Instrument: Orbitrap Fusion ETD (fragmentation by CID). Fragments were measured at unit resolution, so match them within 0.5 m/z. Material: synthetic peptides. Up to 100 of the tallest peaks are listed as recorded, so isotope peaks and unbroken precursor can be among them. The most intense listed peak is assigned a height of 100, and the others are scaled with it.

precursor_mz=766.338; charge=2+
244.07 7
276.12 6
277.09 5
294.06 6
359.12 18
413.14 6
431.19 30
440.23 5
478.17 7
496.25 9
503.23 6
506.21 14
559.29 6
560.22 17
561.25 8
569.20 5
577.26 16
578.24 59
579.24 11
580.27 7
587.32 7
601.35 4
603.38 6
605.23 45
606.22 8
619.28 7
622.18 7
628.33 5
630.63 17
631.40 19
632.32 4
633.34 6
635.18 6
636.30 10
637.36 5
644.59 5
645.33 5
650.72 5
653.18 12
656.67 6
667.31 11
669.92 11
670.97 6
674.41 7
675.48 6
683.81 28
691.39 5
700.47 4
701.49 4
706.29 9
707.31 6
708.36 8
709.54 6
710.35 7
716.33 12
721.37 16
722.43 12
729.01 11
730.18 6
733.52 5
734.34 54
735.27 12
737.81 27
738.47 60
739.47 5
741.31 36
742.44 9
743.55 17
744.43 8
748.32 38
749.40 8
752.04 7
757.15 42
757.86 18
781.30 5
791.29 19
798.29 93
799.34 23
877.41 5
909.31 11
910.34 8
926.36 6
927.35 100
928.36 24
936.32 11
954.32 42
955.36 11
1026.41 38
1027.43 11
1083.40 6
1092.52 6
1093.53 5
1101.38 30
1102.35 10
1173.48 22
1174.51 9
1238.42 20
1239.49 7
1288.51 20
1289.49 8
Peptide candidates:
1. GWDFVEGYFHQF [99%]
Chemical formula: C76H90N16O19
Monoisotopic mass: 1530.6568 Da
Termini: one end was not made by the enzyme
Assignments: y2 = 294.06 | y3 = 431.19 | y4 = 578.24 | y5 = 741.31 | y6 = 798.29 | y7 = 927.35 | y8 = 1026.41 | y9 = 1173.48 | y10 = 1288.51 | y11^2+ = 737.81 | b2 = 244.07 | b3 = 359.12 | b4 = 506.21 | b5 = 605.23 | b6 = 734.34 | b7 = 791.29 | b8 = 954.32 | b9 = 1101.38 | b10 = 1238.42 | b11^2+ = 683.81 | y2-H2O = 276.12 | y3-H2O = 413.14 | y4-H2O = 560.22 | y6-NH3 = 781.30 | y7-H2O = 909.31 | b6-H2O = 716.33 | b8-H2O = 936.32 | b9-H2O = 1083.40 | a4 = 478.17 | a5 = 577.26 | a6 = 706.29 | a8 = 926.36 | parent-H2O^2+ = 757.15 | y4 isotope = 579.24 | b5 isotope = 606.22 | b6 isotope = 735.27 | y5 isotope = 742.44 | y6 isotope = 799.34 | y7 isotope = 928.36 | b8 isotope = 955.36 | y8 isotope = 1027.43 | b9 isotope = 1102.35 | y9 isotope = 1174.51 | b10 isotope = 1239.49 | y10 isotope = 1289.49